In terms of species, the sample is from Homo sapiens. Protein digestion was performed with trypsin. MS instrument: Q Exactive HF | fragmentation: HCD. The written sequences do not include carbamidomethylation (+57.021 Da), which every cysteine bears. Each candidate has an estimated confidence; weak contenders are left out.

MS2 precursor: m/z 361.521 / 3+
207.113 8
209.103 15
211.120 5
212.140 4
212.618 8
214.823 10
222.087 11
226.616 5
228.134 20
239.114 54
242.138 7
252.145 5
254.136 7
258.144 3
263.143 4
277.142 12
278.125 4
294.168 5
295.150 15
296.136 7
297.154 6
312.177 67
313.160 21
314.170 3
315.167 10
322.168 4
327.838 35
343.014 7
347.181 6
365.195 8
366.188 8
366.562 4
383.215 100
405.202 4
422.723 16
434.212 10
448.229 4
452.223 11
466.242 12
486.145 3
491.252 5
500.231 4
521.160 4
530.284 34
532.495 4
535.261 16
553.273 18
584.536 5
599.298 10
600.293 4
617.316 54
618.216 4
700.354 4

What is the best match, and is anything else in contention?
THGK[+42.0106]SFAHR
Conf.: secure, 99%
Alternatives: n/a

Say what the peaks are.
internal-AH 209.10, a2 211.12, internal-GK[+42.0106] 228.13, b2 239.11, internal-K[+42.0106]S 258.14, y6+++ 263.14, b5++ 277.14, b3-H2O 278.13, y2-H2O 294.17, y2-NH3 295.15, b3 296.14, internal-GK[+42.0106]S-H2O 297.15, y2 312.18, internal-GK[+42.0106]S 315.17, y8+++ 327.84, internal-HGK[+42.0106] 365.20, y3-NH3 366.19, y3 383.22, y7++ 422.72, b4-H2O 448.23, internal-HGK[+42.0106]S 452.22, b4 466.24, y8++ 491.25, y4 530.28, b5-H2O 535.26, b5 553.27, y5-NH3 600.29, y5 617.32